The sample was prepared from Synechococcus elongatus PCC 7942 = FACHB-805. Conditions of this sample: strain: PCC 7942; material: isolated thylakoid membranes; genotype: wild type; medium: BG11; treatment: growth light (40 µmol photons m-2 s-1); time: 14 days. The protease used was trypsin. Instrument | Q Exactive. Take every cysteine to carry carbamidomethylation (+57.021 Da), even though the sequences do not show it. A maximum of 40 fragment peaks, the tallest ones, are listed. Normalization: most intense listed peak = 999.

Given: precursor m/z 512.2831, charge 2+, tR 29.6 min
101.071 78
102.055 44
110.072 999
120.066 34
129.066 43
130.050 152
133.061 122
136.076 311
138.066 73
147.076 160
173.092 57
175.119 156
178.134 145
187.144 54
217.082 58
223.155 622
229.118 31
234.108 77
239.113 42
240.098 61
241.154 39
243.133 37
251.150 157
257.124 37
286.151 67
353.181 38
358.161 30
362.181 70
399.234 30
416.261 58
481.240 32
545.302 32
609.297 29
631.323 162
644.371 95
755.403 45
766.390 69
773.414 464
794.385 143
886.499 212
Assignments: immonium Q (101.071), immonium E (102.055), immonium H (110.072), y1 (175.119), a2 (223.155), internal-EV (229.118), internal-IE (243.133), b2 (251.150), y2-NH3 (286.151), internal-EVE (358.161), b3-H2O (362.181), y3-NH3 (399.234), y3 (416.261), y4 (545.302), y5 (644.371), y6-H2O (755.403), y6 (773.414), y7 (886.499)
Sequence: HIEVELQR
ID confidence: 99%
PTMs: none
Formula: C44H74N14O14
Monoisotopic mass: 1022.5509 Da
Intensity explained: 62%
Observed mass: 1022.552 Da